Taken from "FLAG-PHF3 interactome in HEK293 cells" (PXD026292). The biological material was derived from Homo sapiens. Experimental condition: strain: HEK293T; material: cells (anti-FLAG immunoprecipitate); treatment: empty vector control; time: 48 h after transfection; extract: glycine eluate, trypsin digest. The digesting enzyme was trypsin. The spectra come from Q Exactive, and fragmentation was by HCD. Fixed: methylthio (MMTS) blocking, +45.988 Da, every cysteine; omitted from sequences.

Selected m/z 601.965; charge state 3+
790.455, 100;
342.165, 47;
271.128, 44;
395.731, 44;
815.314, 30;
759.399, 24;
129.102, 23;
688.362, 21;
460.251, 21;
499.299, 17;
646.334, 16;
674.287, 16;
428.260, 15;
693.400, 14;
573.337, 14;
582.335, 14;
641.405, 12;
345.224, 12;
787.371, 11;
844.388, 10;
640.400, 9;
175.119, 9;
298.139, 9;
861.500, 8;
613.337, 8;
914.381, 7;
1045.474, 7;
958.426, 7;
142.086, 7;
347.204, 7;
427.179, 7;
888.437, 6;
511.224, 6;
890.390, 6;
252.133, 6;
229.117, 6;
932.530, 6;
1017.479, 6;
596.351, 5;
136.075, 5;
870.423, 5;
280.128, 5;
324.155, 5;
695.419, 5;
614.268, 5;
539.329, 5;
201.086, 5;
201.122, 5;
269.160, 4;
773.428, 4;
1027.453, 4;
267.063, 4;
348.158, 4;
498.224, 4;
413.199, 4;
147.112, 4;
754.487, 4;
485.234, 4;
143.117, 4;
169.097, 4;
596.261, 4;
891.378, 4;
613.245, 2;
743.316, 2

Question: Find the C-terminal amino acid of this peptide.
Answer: That is arginine (R).

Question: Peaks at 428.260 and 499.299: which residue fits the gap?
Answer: The residue mass of alanine (A) is 71.037, which matches the gap of 71.039.

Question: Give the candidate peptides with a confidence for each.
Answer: [-17.0265]-QRENYLGNSLM[+15.9949]APVGR [confident]

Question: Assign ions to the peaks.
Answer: 136.08 [immonium Y], 175.12 [y1], 428.26 [y4], 499.30 [y5], 511.22 [b4], 582.34 [y6-CH4SO], 646.33 [y6], 674.29 [b5], 695.42 [y7-CH4SO], 787.37 [b6], 844.39 [b7], 958.43 [b8], 1027.45 [b9-H2O], 1045.47 [b9]

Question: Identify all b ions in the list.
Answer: b4, b5, b6, b7, b8 and b9.

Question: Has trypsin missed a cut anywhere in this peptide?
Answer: Number missed: 1, directly after R2.

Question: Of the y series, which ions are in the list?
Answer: y1, y4, y5 and y6.

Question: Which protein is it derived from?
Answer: Multiple myeloma tumor-associated protein 2 (MMTAG2, Q9BU76), residues 26 to 41.